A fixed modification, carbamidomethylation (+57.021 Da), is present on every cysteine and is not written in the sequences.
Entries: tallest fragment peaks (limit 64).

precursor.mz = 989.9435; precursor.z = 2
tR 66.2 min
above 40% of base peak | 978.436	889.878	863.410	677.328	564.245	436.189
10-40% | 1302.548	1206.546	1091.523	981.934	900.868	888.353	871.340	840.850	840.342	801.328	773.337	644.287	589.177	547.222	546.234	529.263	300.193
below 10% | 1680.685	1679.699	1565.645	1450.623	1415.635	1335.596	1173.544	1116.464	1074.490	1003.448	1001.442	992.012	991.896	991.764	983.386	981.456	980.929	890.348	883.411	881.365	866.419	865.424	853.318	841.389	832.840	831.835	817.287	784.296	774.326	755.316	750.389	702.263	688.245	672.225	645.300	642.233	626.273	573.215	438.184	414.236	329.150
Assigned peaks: 436.189 is y3 +CEK | 564.245 is y4 +Q | 677.328 is y5 +I | 863.410 is y6 +W | 978.436 is y7 +D | 1091.523 is y8 +I | 1206.546 is y9 +D | 1335.596 is y10 +E | 1450.623 is y11 +D | 1565.645 is y12 +D | 1679.699 is y13 +N | 840.342 is y13++ | 889.878 is y14++ +V | 300.193 is b3 +SIV | 414.236 is b4 +N | 529.263 is b5 +D | 644.287 is b6 +D | 773.337 is b7 +E | 888.353 is b8 +D | 1001.442 is b9 +I | 1116.464 is b10 +D | 1302.548 is b11 +W | 1415.635 is b12 +I | 546.234 is y4-H2O | 547.222 is y4-NH3 | 1074.490 is y8-NH3 | 774.326 is y12-H2O++ | 831.835 is y13-NH3++ | 881.365 is y14-NH3++ | 626.273 is b6-H2O | 755.316 is b7-H2O | 871.340 is b8-NH3 | 980.929 is p-H2O++ | 840.850 is y13++ iso1
Ranked matches:
  SIVNDDEDIDWIQCEK, firm
PTMs: only the fixed ones
Molecular formula: C83H127N21O33S
Intensity explained: 76%
Residues the ladder does not order: S1-I2, C14-K16

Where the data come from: Origin (species): Adineta vaga. Recorded for this sample: material: whole animal soluble protein extract. The protease used was trypsin. The mass spectrometer used for acquisition was timsTOF Pro.